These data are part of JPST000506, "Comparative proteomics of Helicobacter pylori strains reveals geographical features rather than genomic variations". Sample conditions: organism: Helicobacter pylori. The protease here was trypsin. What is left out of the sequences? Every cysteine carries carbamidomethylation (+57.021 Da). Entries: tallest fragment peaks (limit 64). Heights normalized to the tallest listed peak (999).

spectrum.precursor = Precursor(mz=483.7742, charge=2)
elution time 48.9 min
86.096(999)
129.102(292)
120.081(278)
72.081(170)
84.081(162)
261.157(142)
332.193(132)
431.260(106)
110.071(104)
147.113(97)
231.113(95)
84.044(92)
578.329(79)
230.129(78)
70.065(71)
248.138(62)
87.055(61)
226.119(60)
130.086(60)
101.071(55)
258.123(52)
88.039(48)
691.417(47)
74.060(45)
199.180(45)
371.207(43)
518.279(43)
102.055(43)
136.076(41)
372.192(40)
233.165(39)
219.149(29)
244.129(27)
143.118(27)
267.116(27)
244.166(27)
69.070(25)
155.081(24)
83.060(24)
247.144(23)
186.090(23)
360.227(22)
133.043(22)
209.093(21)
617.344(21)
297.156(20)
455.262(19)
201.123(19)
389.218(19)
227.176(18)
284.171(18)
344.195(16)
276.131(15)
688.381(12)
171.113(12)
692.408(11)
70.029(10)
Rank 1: QFLFVANK (confident)
Modified residues: none; Chemical formula: C47H71N11O11; Calculated monoisotopic mass: 965.5335 Da; Precursor mass error: +0.4 ppm; Cleavages seen: 6 of 7; Neutral mass: 965.534 Da; Residues the ladder does not order: Q1-F2
Identified fragments: y(1) +K (147.113) | y(2) +N (261.157) | y(3) +A (332.193) | y(4) +V (431.260) | y(5) +F (578.329) | y(6) +L (691.417) | b(2) +QF (276.131) | b(3) +L (389.218) | y(1)-H2O (129.102) | y(1)-NH3 (130.086) | y(2)-NH3 (244.129) | b(2)-H2O (258.123) | b(3)-H2O (371.207) | b(3)-NH3 (372.192) | b(4)-H2O (518.279) | b(5)-H2O (617.344) | b(6)-H2O (688.381) | a(1) (101.071) | a(2) (248.138) | internal VA-CO (143.118) | internal VA (171.113) | internal FV-CO (219.149) | internal FV (247.144) | internal LFV (360.227) | V immonium (72.081) | Q-NH3 immonium (84.044) | K-NH3 immonium (84.081) | L/I immonium (86.096) | N immonium (87.055) | F immonium (120.081)